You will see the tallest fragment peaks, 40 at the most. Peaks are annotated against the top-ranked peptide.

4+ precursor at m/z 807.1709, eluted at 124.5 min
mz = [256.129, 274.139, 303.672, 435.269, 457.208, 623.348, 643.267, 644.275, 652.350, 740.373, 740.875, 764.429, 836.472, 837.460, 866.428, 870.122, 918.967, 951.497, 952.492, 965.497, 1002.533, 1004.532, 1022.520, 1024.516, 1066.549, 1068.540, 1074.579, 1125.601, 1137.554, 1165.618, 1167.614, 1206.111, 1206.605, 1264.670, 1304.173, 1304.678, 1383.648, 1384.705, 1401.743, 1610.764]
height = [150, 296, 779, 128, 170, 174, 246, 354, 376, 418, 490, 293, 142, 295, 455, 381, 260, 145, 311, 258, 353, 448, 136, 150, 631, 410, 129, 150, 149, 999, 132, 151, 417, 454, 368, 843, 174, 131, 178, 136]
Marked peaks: 623.35 -> y5 | 866.43 -> y7 +NE | 965.50 -> y8 +V | 1066.55 -> y9 +T | 1165.62 -> y10 +V | 1264.67 -> y11 +V | 1401.74 -> y12 +H | 918.97 -> y17^2 | 1206.11 -> y22^2 | 1304.17 -> y24^2 +PV | 1384.71 -> y12-NH3 | 1022.52 -> b20-NH3^2 | 256.13 -> internal TAT-H2O | 274.14 -> internal TAT | 435.27 -> internal VHVV | 1206.61 -> y22^2 isotope | 1304.68 -> y24^2 isotope
Leading candidate: TLTATMPVYLNALAGEGVHVVTVNEYLATR and a sodium ion in place of a proton (+21.982 Da), position not fixed by the fragments - about even
Precursor neutral mass: 3224.654 Da

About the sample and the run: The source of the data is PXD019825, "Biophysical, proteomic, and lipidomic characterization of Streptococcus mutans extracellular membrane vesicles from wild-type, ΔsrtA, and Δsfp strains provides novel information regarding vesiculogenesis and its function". The sample comes from Streptococcus mutans serotype C. Sample details: material: cytoplasmic membrane; medium: Terleckyj defined medium; genotype: wild type. The enzyme used for digestion was trypsin. Analysis was carried out on Q Exactive HF.